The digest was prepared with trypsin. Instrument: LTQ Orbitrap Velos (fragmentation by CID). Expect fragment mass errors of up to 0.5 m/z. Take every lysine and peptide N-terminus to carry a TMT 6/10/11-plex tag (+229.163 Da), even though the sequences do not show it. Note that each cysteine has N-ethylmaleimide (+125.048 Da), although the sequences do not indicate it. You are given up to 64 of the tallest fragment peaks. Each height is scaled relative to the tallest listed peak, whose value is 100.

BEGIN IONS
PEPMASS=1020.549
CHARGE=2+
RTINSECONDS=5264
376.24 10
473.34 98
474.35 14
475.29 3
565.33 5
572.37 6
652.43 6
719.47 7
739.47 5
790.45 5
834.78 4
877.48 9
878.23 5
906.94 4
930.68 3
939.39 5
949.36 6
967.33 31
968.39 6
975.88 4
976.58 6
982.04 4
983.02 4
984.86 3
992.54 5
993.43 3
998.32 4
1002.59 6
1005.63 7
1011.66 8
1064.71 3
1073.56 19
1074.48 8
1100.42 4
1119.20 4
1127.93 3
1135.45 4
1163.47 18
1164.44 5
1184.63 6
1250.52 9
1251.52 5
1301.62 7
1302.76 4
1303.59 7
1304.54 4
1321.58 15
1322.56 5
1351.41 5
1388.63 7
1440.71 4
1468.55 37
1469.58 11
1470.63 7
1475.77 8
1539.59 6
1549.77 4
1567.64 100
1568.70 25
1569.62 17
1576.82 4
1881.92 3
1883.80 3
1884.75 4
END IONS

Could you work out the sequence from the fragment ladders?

The precursor, m/z 1020.549 with charge state 2+, has neutral mass 2039.083 Da.

y ions, from the C-terminus, starting at water plus a proton (19.018):
y1 376.24: +357.22 = K(+229.16)
y2 473.34: +97.10 = P
y3 572.37: +99.03 = V
y4 719.47: +147.10 = F
y5 790.45: +70.98 = A
y6 877.48: +87.03 = S
y7 976.58: +99.10 = V
y8 1073.56: +96.98 = P
y9 1301.62: +228.06 = C(+125.05)
y10 1388.63: +87.01 = S
y11 1475.77: +87.14 = S
y12 1576.82: +101.05 = T
From the final y ion to the full peptide (MH+): 463.27 = a gap that fits A + Y, or F + S, or H + P, or M(+15.99) + S, after taking off the terminal +229.16 (order open)

The b ions, taken from the N-terminus, build up from a proton (1.007):
b(n) 565.33: +564.32 = unidentified residues
b(n) 652.43: +87.10 = S
b(n) 967.33: +314.90 = a gap that fits C(+125.05) + S, or E + W (order open)
b(n) 1163.47: +196.14 = a gap that fits P + V (order open)
b(n) 1250.52: +87.05 = S
b(n) 1321.58: +71.06 = A
b(n) 1468.55: +146.97 = F
b(n) 1567.64: +99.09 = V
(MH+ - H2O) less the final b ion: 454.44 = a gap that fits K(+229.16) + P (order open)

These steps get as far as <463.27>TSSCPVSAFVPK, leaving the gaps open.

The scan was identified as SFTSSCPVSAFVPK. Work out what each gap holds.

- (+229.16)-SF: calculated 463.263, observed 463.27
Whole peptide: calculated 2039.080 Da, measured 2039.083.

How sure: confident
Fragment annotation: y1 at 376.24 | y2 at 473.34 | y3 at 572.37 | y4 at 719.47 | y5 at 790.45 | y6 at 877.48 | y7 at 976.58 | y8 at 1073.56 | y9 at 1301.62 | y10 at 1388.63 | y11 at 1475.77 | y12 at 1576.82 | b3 at 565.33 | b4 at 652.43 | b6 at 967.33 | b8 at 1163.47 | b9 at 1250.52 | b10 at 1321.58 | b11 at 1468.55 | b12 at 1567.64 | b6-18 at 949.36 | b10-18 at 1303.59 | b12-18 at 1549.77 | a6 at 939.39 | a11 at 1440.71 | precursor-18^2+ at 1011.66 | y2 isotope at 474.35 | b6 isotope at 968.39 | y8 isotope at 1074.48 | b8 isotope at 1164.44 | b9 isotope at 1251.52 | y9 isotope at 1302.76 | b10 isotope at 1322.56 | b11 isotope at 1469.58 | b12 isotope at 1568.70